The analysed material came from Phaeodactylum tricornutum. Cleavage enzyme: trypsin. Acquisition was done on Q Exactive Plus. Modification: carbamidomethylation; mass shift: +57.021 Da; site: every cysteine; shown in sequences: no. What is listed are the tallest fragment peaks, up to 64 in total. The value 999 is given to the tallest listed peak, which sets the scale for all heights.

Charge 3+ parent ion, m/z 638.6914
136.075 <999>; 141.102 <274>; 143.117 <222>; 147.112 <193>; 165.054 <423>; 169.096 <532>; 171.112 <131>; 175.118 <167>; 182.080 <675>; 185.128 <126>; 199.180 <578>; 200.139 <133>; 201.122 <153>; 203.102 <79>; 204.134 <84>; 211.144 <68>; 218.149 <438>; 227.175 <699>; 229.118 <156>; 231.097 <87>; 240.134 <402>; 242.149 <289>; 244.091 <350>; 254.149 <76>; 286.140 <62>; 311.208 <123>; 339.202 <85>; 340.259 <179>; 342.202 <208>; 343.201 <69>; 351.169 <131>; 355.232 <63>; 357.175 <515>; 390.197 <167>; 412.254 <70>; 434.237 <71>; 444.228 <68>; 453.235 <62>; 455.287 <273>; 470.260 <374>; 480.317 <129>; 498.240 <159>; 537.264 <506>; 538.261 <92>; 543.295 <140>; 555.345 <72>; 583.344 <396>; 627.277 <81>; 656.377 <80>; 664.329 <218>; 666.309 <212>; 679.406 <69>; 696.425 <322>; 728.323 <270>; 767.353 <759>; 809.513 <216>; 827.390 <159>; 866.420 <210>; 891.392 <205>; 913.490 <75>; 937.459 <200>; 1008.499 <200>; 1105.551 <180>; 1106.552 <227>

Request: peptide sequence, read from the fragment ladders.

Precursor record: m/z 638.6914 | charge 3+ | neutral mass 1913.052 Da.

y ions in order from the C-terminus, measured from water plus a proton (19.018):
y1 147.112: +128.094 = K
y2 218.149: +71.037 = A
y4 390.197: +172.048 = a gap, perhaps D + G
y5 537.264: +147.067 = F
y6 666.309: +129.045 = E
y7 767.353: +101.044 = T
y8 866.420: +99.067 = V
y9 937.459: +71.039 = A
y10 1008.499: +71.040 = A
y11 1105.551: +97.052 = P
Between the last y ion and the whole peptide (MH+): 808.51 = a gap (residues unknown)

b ladder as read from the N-terminus, with a proton (1.007) as the base:
b2 227.175: +226.168 = possibly L/I + L/I
b3 340.259: +113.084 = L/I
b5 583.344: +243.085 = a gap, perhaps D + Q, or E + N, or G + W
b6 696.425: +113.081 = L/I
b7 809.513: +113.088 = L/I

So far the sequence reads [226.168]L[243.085]LLPAAVTEF[172.048]AK, with masses in place of the unread parts. L = Leu or Ile.

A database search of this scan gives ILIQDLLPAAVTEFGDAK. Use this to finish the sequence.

- IL: calculated 226.168, observed 226.168
- QD: calculated 243.086, observed 243.085
- GD: calculated 172.048, observed 172.048
Whole peptide: calculated 1913.051 Da, measured 1913.052.

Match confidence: confident, 99%
Explained peaks:
m/z 147.112: y1
m/z 199.180: a2
m/z 200.139: y2-H2O
m/z 201.122: y2-NH3
m/z 218.149: y2
m/z 227.175: b2
m/z 240.134: PAA internal
m/z 242.149: AAV internal
m/z 244.091: GDA internal
m/z 339.202: PAAV internal
m/z 340.259: b3
m/z 342.202: DLL internal
m/z 355.232: LIQ internal
m/z 357.175: IQD internal
m/z 390.197: y4
m/z 470.260: LIQD internal
m/z 537.264: y5
m/z 555.345: a5
m/z 583.344: b5
m/z 666.309: y6
m/z 679.406: b6-NH3
m/z 696.425: b6
m/z 767.353: y7
m/z 809.513: b7
m/z 866.420: y8
m/z 937.459: y9
m/z 1008.499: y10
m/z 1105.551: y11
m/z 1106.552: y11 isotope
Probably co-isolated: VAIQMLQELYTEFM(ox)GK (3+), giving b2 171.112, y2 204.134, y3 351.169, b4 412.254, y4 498.240, b5 543.295, y5 627.277, b6 656.377, y6 728.323, y7 891.392